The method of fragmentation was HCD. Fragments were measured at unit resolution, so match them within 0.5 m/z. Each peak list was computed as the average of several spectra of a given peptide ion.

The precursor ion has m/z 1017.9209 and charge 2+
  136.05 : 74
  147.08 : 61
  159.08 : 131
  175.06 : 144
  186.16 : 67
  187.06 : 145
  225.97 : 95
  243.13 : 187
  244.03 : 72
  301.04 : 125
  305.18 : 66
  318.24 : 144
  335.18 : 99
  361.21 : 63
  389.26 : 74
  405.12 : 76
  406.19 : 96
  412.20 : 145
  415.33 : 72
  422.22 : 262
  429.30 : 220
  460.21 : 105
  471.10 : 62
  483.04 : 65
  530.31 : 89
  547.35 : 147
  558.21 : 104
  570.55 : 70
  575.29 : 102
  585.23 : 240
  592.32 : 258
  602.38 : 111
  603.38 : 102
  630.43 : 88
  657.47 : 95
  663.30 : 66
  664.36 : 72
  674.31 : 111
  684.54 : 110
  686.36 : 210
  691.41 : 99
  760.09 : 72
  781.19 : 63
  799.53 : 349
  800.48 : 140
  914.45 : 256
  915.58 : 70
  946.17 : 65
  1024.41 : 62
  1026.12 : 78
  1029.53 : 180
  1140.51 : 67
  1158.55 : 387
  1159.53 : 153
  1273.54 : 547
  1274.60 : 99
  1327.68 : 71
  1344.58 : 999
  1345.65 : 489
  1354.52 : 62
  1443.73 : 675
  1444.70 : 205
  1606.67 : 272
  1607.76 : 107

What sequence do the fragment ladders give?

Precursor m/z = 1017.9209, charge = 2+, neutral mass = 2033.827 Da.

Series: y; read from: C-terminus; start: water plus a proton (19.018):
y1 175.06: +156.04 = R
y? 335.18: +160.12 = a gap that fits C + G (order open)
y? 422.22: +87.04 = S
y? 585.23: +163.01 = Y
y? 686.36: +101.13 = T
y? 799.53: +113.17 = L/I
y? 914.45: +114.92 = D
y? 1029.53: +115.08 = D
y? 1158.55: +129.02 = E
y? 1273.54: +114.99 = D
y? 1344.58: +71.04 = A
y? 1443.73: +99.15 = V
y? 1606.67: +162.94 = Y
From the last y ion up to MH+: 428.16 = an open gap

b-ion ladder, read starting at the N-terminus, from a single proton (1.007):
b? 187.06: +186.05 = a gap that fits W, or A + D, or E + G, or S + V (order open)
b? 301.04: +113.98 = N
b? 429.30: +128.26 = K/Q
b? 592.32: +163.02 = Y
b? 691.41: +99.09 = V

What the steps support is <186.05>N(K/Q)YVADEDDLTYS<160.12>R; they leave the rest open. L is written for L/I.

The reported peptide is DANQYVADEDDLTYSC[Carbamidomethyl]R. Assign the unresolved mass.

186.05: DA, 186.064 by calculation
160.12: C[Carbamidomethyl], 160.031 by calculation
Whole peptide: calculated 2033.827 Da, measured 2033.827.

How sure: 0.99
Annotated peaks: 136.05 imm. Y, 159.08 a2, 175.06 y1, 187.06 b2, 301.04 b3, 318.24 y2-NH3, 335.18 y2, 405.12 y3-NH3, 412.20 b4-NH3, 422.22 y3, 429.30 b4, 575.29 b5-NH3, 585.23 y4, 592.32 b5, 663.30 a6, 674.31 b6-NH3, 686.36 y5, 691.41 b6, 799.53 y6, 800.48 y6 isotope, 914.45 y7, 915.58 y7 isotope, 1029.53 y8, 1140.51 y9-H2O, 1158.55 y9, 1159.53 y9 isotope, 1273.54 y10, 1274.60 y10 isotope, 1327.68 y11-NH3, 1344.58 y11, 1345.65 y11 isotope, 1443.73 y12, 1444.70 y12 isotope, 1606.67 y13, 1607.76 y13 isotope